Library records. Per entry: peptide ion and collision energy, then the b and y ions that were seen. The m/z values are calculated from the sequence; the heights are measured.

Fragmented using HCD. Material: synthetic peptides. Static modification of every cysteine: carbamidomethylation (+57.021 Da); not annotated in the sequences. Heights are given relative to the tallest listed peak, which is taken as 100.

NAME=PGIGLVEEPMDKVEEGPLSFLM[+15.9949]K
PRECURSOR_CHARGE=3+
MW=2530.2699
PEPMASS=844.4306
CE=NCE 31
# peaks
147.113 <21> = y1
155.081 <100> = b2
268.166 <54> = b3
294.148 <48> = y2
325.187 <60> = b4
407.232 <21> = y3
438.271 <70> = b5
537.340 <41> = b6
554.301 <17> = y4
641.333 <37> = y5
666.382 <30> = b7
683.358 <22> = b13 2+
697.373 <22> = y12 2+
747.879 <18> = b14 2+
795.425 <77> = b8
812.400 <20> = b15 2+
820.407 <8> = y14 2+
840.911 <12> = b16 2+
851.470 <38> = y7
868.934 <54> = y15 2+
908.491 <56> = y8
933.455 <16> = y16 2+
989.496 <13> = b19 2+
997.976 <38> = y17 2+
1037.534 <36> = y9
1047.510 <45> = y18 2+
1132.563 <37> = y20 2+
1138.545 <33> = b11
1166.576 <44> = y10
1217.616 <18> = y22 2+
1265.645 <22> = y11
1266.640 <27> = b12
//

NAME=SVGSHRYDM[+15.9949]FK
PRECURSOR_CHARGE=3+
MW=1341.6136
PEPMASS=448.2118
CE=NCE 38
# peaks
147.113 <100> = y1
187.108 <42> = b2
244.129 <6> = b3
294.181 <53> = y2
441.217 <20> = y3
451.709 <6> = b8 2+
506.737 <10> = y7 2+
550.253 <3> = y8 2+
556.244 <3> = y4
578.764 <54> = y9 2+
628.298 <2> = y10 2+
719.307 <9> = y5
875.408 <3> = y6
902.411 <3> = b8
//

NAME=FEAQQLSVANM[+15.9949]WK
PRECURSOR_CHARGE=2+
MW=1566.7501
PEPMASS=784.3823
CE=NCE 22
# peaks
147.113 <7> = y1
277.118 <33> = b2
333.192 <11> = y2
348.155 <16> = b3
476.214 <21> = b4
480.228 <9> = y3
546.779 <3> = y9 2+
594.270 <28> = y4
604.273 <26> = b5
610.808 <15> = y10 2+
646.327 <35> = y11 2+
665.308 <54> = y5
710.848 <5> = y12 2+
717.357 <36> = b6
764.376 <28> = y6
804.389 <9> = b7
851.408 <100> = y7
903.457 <11> = b8
964.492 <53> = y8
974.494 <7> = b9
1088.537 <2> = b10
1092.551 <41> = y9
1220.609 <8> = y10
1235.573 <4> = b11
1291.646 <16> = y11
1421.652 <4> = b12
//

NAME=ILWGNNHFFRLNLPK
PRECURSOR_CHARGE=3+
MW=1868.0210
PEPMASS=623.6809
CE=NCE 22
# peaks
147.113 <1> = y1
227.175 <18> = b2
244.166 <2> = y2
413.255 <1> = b3
517.811 <1> = y8 2+
643.362 <1> = y10 2+
700.383 <3> = y11 2+
728.894 <21> = y12 2+
756.897 <1> = b12 2+
813.439 <5> = b13 2+
821.934 <100> = y13 2+
835.421 <1> = b7
878.476 <11> = y14 2+
//

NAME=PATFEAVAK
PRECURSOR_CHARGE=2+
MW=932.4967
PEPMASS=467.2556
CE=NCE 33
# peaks
147.113 <43> = y1
169.097 <88> = b2
218.150 <51> = y2
270.145 <25> = b3
317.218 <22> = y3
332.687 <1> = y6 2+
383.211 <3> = y7 2+
388.255 <27> = y4
417.213 <5> = b4
517.298 <23> = y5
546.256 <11> = b5
617.293 <25> = b6
664.366 <32> = y6
716.361 <5> = b7
765.414 <100> = y7
787.398 <2> = b8
836.451 <86> = y8
//

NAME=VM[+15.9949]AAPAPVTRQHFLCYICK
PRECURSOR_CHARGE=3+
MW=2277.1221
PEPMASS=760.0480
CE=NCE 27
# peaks
247.111 <16> = b2
307.143 <8> = y2
318.148 <24> = b3
389.185 <13> = b4
420.228 <4> = y3
654.328 <5> = b7
753.396 <14> = b8
856.406 <9> = y6
861.434 <15> = y13 2+
945.479 <100> = y15 2+
980.998 <20> = y16 2+
1016.516 <49> = y17 2+
//